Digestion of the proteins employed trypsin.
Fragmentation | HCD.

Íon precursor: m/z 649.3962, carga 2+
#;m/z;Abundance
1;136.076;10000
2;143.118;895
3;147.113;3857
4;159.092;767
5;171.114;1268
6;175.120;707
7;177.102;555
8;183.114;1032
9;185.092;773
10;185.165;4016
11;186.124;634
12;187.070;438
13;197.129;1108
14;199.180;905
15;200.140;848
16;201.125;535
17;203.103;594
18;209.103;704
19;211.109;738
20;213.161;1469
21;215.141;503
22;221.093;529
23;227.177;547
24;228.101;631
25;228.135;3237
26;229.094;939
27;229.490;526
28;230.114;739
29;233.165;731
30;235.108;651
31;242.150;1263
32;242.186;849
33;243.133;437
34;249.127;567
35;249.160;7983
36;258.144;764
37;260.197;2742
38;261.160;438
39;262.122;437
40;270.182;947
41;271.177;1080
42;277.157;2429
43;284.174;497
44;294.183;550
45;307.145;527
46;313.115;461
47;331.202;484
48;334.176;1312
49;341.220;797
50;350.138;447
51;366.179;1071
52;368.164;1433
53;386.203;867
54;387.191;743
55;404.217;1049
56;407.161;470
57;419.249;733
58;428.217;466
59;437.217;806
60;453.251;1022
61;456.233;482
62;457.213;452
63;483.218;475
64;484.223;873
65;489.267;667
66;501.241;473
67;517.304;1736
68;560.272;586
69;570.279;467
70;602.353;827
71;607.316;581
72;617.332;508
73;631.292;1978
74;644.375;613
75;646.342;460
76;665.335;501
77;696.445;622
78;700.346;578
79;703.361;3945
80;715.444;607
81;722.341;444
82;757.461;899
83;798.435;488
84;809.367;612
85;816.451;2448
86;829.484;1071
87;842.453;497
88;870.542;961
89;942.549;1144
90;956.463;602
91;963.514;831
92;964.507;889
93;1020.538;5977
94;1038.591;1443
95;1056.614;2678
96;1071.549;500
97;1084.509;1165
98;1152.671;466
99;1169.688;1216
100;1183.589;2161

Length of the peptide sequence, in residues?
A total of 11 residues.

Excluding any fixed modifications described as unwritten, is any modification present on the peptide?
No, none to report.

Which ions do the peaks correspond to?
147.113,y(1)
242.186,b(2)
260.197,y(2)
489.267,y(4)
602.353,y(5)
696.445,b(6)
715.444,y(6)
829.484,y(7)
942.549,y(8)
1038.591,b(9)
1056.614,y(9)
1152.671,y(10)-17
1169.688,y(10)

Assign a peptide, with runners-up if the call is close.
#1 KLNLNLLNDLK (near certain)
Probable co-eluting peptide: IYGFLGELQEK (2+, m/z 648.85): b(2) 277.157, b(3) 334.176, y(3) 404.217, y(5) 646.342, y(6) 703.361, y(7) 816.451, y(8) 963.514, y(9) 1020.538